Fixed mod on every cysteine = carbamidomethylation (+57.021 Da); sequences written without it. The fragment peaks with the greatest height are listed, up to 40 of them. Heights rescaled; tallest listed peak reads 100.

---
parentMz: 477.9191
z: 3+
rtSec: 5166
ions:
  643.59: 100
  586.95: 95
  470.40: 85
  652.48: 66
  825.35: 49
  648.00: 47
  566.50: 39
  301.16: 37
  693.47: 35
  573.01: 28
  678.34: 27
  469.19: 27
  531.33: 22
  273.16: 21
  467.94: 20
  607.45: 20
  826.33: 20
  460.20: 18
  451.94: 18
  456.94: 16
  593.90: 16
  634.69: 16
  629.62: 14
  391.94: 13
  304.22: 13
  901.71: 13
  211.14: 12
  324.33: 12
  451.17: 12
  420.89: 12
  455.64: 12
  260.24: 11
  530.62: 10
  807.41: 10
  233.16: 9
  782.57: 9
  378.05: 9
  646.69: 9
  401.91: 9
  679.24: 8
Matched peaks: 260.24 [y2]; 273.16 [a2]; 301.16 [b2]; 304.22 [y5²⁺]; 378.05 [y6²⁺ or y9³⁺]; 451.17 [y7²⁺]; 470.40 [y4]; 530.62 [b8²⁺]; 531.33 [b4]; 566.50 [y9²⁺]; 586.95 [b9²⁺]; 607.45 [y5]; 643.59 [b10²⁺]; 648.00 [y10²⁺]; 678.34 [b5]; 679.24 [b5 iso1]; 807.41 [b6-H2O]; 825.35 [b6]; 826.33 [b6 iso1]; 901.71 [y7]
Ranked matches: {"HYTEFFHPILK": "high, 99%"}
Chemical formula: C71H98N16O16
Precursor error: +0.6 ppm
Bond coverage: 9 of 10
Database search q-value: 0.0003
Observed mass: 1430.735 Da
Stretches of unproven order: T3-E4

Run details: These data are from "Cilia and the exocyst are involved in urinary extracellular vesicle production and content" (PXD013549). Sampled organism(s): Canis lupus familiaris. Sample conditions: strain: MDCK; material: extracellular vesicles from conditioned medium; medium: MEM with 5% exosome-depleted FBS; extract: ultracentrifugation pellet, tryptic digest. Digestion enzyme: trypsin. Mass spectrometer: LTQ Orbitrap Elite. Fragment m/z values are accurate only to about 0.5.